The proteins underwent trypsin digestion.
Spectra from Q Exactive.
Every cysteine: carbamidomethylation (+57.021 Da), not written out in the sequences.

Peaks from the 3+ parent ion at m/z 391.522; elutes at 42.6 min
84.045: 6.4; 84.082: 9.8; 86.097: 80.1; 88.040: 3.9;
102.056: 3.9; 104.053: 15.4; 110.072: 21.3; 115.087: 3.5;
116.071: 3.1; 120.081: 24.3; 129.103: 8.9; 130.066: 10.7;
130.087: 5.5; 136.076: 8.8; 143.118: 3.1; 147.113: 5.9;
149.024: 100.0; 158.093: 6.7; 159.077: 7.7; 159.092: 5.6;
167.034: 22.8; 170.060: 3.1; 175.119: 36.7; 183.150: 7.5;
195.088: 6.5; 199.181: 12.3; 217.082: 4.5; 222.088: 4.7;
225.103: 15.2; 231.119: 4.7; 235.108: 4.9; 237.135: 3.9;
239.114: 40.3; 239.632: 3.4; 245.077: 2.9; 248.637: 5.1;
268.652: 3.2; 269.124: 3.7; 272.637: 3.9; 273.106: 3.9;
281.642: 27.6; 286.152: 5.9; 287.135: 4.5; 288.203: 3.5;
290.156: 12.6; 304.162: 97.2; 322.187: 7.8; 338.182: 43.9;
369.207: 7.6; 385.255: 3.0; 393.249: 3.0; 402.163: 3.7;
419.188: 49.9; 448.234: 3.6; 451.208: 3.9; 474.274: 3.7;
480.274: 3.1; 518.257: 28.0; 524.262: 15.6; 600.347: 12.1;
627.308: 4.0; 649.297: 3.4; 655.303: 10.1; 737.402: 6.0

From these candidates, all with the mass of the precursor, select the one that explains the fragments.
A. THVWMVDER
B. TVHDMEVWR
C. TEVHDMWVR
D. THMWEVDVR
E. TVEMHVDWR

It is A, THVWMVDER. Count of matched b and y ions: 9 for A, 2 for B, 1 for C, 2 for D and 1 for E.

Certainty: 99%
Peaks accounted for: 304.162 (y2) | 419.188 (y3) | 338.182 (b3) | 239.114 (b2) | 175.119 (y1) | 518.257 (y4) | 110.072 (H immonium) | 524.262 (b4) | 104.053 (M immonium) | 655.303 (b5) | 158.093 (y1-17) | 84.045 (E-18 immonium) | 286.152 (y2-18) | 159.092 (W immonium) | 217.082 (int. DE-28) | 287.135 (y2-17) | 627.308 (a5) | 237.135 (int. HV) | 102.056 (E immonium) | 88.040 (D immonium) | 402.163 (y3-17) | 649.297 (y5) | 245.077 (int. DE)